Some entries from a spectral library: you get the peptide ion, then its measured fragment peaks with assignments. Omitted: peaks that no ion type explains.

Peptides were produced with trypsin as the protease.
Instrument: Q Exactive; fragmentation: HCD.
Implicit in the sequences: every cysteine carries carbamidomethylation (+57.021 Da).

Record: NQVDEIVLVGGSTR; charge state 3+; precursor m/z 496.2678
327.201 10 int LVGG
342.178 8 b3
420.222 16 y4
477.241 100 y5
576.309 45 y6
586.244 17 b5
682.311 7 b6-NH3
689.391 24 y7
699.325 18 b6
781.376 10 b7-NH3
Reliability: 99%